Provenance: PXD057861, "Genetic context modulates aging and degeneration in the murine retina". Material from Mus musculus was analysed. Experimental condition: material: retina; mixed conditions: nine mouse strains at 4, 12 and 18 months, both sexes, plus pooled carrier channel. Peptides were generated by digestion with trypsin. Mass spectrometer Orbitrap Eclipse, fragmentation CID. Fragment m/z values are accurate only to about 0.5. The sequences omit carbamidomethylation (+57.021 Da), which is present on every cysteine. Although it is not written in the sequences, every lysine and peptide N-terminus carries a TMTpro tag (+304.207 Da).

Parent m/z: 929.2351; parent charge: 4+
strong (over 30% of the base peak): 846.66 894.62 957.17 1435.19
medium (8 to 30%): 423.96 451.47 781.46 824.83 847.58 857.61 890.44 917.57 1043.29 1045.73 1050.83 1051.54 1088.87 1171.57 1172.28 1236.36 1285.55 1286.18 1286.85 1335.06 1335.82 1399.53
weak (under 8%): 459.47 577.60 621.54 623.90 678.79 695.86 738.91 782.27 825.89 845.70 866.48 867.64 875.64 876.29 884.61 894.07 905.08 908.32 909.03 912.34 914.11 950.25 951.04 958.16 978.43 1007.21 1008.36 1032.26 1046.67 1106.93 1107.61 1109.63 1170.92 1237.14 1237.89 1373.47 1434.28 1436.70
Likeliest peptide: FMEYPHFPPLSTFGGAEEEVVQAPQGIK, probability 0.99
Calculated monoisotopic mass: 3712.9097 Da
Mass error: +0.4 ppm
Intensity explained: 40%
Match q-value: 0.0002
Protein's organism: Mus musculus
Observed mass: 3712.911 Da
Peak assignments:
451.47,y1
621.54,y3
846.66,y5
423.96,y5^2
917.57,y6
459.47,y6^2
1045.73,y7
875.64,b4
1109.63,b6
950.25,b13^2
1007.21,b15^2
1171.57,b18^2
1236.36,b19^2
1285.55,b20^2
1335.06,b21^2
1399.53,b22^2
1435.19,b23^2
857.61,b4-18
847.58,y5 13C
1046.67,y7 13C